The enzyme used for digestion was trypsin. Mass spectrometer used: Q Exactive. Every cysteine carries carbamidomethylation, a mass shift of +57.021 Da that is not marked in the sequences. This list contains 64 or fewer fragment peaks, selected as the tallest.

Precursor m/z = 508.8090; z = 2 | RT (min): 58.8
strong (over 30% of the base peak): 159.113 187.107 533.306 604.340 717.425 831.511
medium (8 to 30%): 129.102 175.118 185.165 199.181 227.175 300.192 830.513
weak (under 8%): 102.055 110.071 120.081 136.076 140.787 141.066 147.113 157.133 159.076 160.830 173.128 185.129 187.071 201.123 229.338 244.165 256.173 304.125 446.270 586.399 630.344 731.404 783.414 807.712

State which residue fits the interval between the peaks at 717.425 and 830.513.
That is a gap of 113.088, so it matches leucine or isoleucine (L/I) (residue mass 113.084).

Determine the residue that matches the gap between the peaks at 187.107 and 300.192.
That is a gap of 113.085, so it matches leucine or isoleucine (L/I) (residue mass 113.084).

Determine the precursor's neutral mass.
The neutral mass is 1015.603 Da, from (m/z − 1.00728) × 2.

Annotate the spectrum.
175.118  y1 +R
446.270  y4 +ASL
533.306  y5 +S
604.340  y6 +A
717.425  y7 +L
830.513  y8 +L
187.107  b2 +SV
300.192  b3 +L
159.113  a2
141.066  int. AS-H2O
157.133  int. LA-CO
159.076  int. AS
173.128  int. SL-CO
185.129  int. LA
199.181  int. LL-CO
201.123  int. SL
227.175  int. LL

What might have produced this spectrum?
SVLLASASLR
Confidence: almost certain

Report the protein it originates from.
Dynein, axonemal, heavy chain 3, isoform D (Dnah3, Q9VZ77), residues 1837 to 1846.